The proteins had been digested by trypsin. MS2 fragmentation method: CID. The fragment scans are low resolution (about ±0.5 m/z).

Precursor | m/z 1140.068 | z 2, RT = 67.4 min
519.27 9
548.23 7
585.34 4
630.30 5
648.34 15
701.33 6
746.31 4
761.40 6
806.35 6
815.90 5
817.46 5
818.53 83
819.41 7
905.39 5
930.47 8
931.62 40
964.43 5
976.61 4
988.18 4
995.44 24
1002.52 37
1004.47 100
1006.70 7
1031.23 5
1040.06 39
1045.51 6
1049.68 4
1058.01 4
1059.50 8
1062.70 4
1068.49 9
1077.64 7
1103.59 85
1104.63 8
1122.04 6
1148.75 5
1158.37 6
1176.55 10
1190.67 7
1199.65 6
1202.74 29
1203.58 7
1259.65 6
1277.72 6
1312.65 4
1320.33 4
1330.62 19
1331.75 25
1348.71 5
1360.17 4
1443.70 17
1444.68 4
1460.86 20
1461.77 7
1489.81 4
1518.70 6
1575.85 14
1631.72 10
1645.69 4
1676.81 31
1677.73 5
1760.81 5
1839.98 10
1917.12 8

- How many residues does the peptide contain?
  Its length is 22 residues.

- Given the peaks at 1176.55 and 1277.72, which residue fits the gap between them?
  Gap 101.17: threonine (T), residue mass 101.05.

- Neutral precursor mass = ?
  2278.121 Da. Working: subtract the proton mass 1.00728 from the m/z, then multiply by 2.

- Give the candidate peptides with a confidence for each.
  #1 ISAPAYTDEEVTALGIEGVTDK	99%

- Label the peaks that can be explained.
  1004.47 y(19)(2+), 1103.59 y(11), 818.53 y(8), 931.62 y(9), 1040.06 y(20)(2+), 1002.52 y(10), 1676.81 y(16), 1202.74 y(12), 1331.75 y(13), 995.44 y(19)-H2O(2+), 1460.86 y(14), 1330.62 b(13)-H2O, 1443.70 b(14)-H2O or y(14)-NH3, 648.34 y(6), 1575.85 y(15), 1631.72 b(16), 1839.98 y(17), 1176.55 b(11), 519.27 y(5), 930.47 b(9)-H2O, 1104.63 y(11) isotope, 1059.50 b(10)-H2O, 1917.12 b(19), 1203.58 y(12) isotope, 1077.64 b(10), 1277.72 b(12), 761.40 y(7), 1259.65 b(12)-H2O, 1518.70 b(15), 1760.81 b(17), 1348.71 b(13), 630.30 y(6)-H2O, 1677.73 y(16) isotope, 585.34 b(6)-H2O, 1049.68 a(10)